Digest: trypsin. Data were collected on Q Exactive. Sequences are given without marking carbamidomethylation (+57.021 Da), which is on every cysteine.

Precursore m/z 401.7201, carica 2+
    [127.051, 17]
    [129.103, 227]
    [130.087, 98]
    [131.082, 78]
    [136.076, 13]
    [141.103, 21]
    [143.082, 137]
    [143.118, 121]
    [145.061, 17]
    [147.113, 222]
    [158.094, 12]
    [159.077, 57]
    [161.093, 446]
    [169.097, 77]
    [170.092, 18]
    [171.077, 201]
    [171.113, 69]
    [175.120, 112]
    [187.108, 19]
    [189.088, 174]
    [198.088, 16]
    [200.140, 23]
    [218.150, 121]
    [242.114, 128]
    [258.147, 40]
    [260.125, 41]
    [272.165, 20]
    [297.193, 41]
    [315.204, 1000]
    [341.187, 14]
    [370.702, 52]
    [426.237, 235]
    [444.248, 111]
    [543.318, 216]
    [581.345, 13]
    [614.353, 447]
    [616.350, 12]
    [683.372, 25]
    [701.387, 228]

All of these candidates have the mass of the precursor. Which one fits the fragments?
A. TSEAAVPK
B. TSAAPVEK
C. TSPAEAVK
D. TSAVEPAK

The peptide is TSAVEPAK (D).

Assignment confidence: 0.99
Fragment annotation: y1-H2O (129.103) | y1-NH3 (130.087) | internal SA-CO (131.082) | internal PA-CO (141.103) | internal AV-CO (143.118) | y1 (147.113) | internal SA (159.077) | a2 (161.093) | internal PA (169.097) | b2-H2O (171.077) | internal AV (171.113) | b2 (189.088) | y2-H2O (200.140) | y2 (218.150) | b3-H2O (242.114) | internal SAV (258.147) | b3 (260.125) | y5++ (272.165) | y3-H2O (297.193) | y3 (315.204) | b4-H2O (341.187) | y4-H2O (426.237) | y4 (444.248) | y5 (543.318) | y6 (614.353) | y7-H2O (683.372) | y7 (701.387)